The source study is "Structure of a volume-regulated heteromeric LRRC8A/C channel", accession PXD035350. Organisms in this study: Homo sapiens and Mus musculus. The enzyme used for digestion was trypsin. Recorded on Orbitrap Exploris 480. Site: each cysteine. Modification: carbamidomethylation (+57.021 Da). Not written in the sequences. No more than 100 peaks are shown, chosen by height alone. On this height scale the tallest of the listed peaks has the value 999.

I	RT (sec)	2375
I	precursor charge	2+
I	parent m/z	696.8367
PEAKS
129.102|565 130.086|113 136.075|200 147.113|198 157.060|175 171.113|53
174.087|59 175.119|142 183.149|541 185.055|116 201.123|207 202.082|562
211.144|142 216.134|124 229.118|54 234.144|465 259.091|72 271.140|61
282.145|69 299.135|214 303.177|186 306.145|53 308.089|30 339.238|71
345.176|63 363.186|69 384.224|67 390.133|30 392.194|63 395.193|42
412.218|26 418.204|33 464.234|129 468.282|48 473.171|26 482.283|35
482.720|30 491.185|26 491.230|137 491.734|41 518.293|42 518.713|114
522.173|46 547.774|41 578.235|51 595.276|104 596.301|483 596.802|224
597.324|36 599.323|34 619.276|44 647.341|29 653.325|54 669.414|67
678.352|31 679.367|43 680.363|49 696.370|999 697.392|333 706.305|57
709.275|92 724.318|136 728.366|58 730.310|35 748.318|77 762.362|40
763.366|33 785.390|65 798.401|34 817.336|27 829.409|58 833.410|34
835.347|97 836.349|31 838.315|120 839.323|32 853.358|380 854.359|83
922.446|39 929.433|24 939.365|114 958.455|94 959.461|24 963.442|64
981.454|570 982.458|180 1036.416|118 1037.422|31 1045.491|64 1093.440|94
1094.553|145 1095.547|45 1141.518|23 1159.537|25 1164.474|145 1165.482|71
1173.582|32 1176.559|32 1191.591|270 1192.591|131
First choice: SNPIKEEMTESK (confidence 0.99)
Molecular formula: C57H97N15O23S | Calculated monoisotopic mass: 1391.6602 Da | Precursor error: -1.0 ppm | Matched intensity: 59% | Cleavages seen: 11 of 11 | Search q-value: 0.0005 | Protein match: U2 snRNP-associated SURP motif-containing protein (U2SURP, O15042) | Position in protein: 818-829 | Protein's organism: Homo sapiens | Observed mass: 1391.659 Da | Specificity: one end was not made by the enzyme | Residues whose order the peaks leave open: none
Fragment matches:
- 147.113: y1 +K
- 234.144: y2 +S
- 363.186: y3 +E
- 464.234: y4 +T
- 595.276: y5 +M
- 724.318: y6 +E
- 853.358: y7 +E
- 981.454: y8 +K
- 491.230: y8^2
- 547.774: y9^2 +I
- 1191.591: y10 +P
- 596.301: y10^2
- 653.325: y11^2 +N
- 202.082: b2 +SN
- 299.135: b3 +P
- 412.218: b4 +I
- 798.401: b7 +KEE
- 929.433: b8 +M
- 1159.537: b10 +TE
- 129.102: y1-18
- 130.086: y1-17
- 216.134: y2-18
- 345.176: y3-18
- 706.305: y6-18
- 835.347: y7-18
- 963.442: y8-18
- 482.720: y8-17^2
- 1173.582: y10-18
- 185.055: b2-17
- 395.193: b4-17
- 1141.518: b10-18
- 174.087: a2
- 271.140: a3
- 384.224: a4
- 183.149: internal PI-28
- 211.144: internal PI
- 259.091: internal EE
- 339.238: internal PIK
- 390.133: internal EEM
- 468.282: internal PIKE
- 597.324: internal PIKEE
- 728.366: internal PIKEEM
- 491.734: y8^2 iso1
- 596.802: y10^2 iso1
- 836.349: y7-18 iso1
- 854.359: y7 iso1
- 982.458: y8 iso1
- 1192.591: y10 iso1